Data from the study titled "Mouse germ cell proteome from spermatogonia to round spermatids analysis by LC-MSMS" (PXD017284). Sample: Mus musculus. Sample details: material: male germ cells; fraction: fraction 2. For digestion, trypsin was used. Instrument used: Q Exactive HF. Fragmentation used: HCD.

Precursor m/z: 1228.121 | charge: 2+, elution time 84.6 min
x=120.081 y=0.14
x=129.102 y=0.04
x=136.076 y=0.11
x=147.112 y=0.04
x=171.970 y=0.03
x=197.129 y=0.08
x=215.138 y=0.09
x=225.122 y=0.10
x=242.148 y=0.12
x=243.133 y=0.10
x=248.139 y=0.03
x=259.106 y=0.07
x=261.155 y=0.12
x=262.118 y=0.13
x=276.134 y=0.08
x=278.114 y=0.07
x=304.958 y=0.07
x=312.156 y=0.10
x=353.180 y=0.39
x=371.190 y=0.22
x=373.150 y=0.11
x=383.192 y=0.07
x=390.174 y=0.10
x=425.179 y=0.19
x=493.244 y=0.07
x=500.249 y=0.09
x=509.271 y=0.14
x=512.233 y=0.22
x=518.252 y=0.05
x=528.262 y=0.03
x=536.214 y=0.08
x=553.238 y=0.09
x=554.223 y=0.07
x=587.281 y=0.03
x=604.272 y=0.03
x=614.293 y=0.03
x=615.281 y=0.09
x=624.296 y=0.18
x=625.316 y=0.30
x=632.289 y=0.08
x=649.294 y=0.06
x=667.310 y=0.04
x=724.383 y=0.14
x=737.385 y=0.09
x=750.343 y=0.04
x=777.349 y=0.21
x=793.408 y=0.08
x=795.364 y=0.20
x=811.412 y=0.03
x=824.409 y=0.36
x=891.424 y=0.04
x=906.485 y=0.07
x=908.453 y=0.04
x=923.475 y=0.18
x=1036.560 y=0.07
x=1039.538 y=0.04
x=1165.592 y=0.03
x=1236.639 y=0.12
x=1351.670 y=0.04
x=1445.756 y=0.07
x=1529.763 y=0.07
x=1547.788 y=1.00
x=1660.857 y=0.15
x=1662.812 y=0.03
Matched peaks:
* 120.081 = immonium F
* 129.102 = y1-H2O
* 136.076 = immonium Y
* 147.112 = y1
* 197.129 = internal PV
* 215.138 = a2
* 225.122 = b2-H2O
* 242.148 = internal LQ
* 243.133 = b2
* 248.139 = internal QF-CO
* 261.155 = y2
* 262.118 = internal FN
* 276.134 = internal QF
* 278.114 = internal NY
* 312.156 = internal PVD
* 353.180 = b3-H2O
* 371.190 = b3
* 383.192 = internal PVDA
* 390.174 = internal QFN
* 425.179 = internal FNY
* 500.249 = b4-H2O
* 509.271 = y4
* 512.233 = internal PVDAE
* 518.252 = b4
* 553.238 = internal QFNY
* 614.293 = b5-H2O
* 615.281 = b5-NH3
* 624.296 = y5
* 625.316 = internal PVDAEI
* 737.385 = y6
* 777.349 = b6-H2O
* 795.364 = b6
* 824.409 = y7
* 891.424 = b7-NH3
* 908.453 = b7
* 923.475 = y8
* 1036.560 = y9
* 1165.592 = y10
* 1236.639 = y11
* 1351.670 = y12
* 1529.763 = y14-H2O
* 1547.788 = y14
* 1660.857 = y15
Ranked matches:
* ELQFNYIPVDAEIVSIDTFNK (high, 99%)
Mods: none | Cleavages seen: 16 of 20 | Protein match: KICSTOR complex protein kaptin (Kptn, Q8VCX6) | Protein positions: 67-87 | Species: Mus musculus | Measured neutral mass: 2454.227 Da | Order not fixed by the main ion series: E1-L2, N5-Y6, P8-V9, T18-F19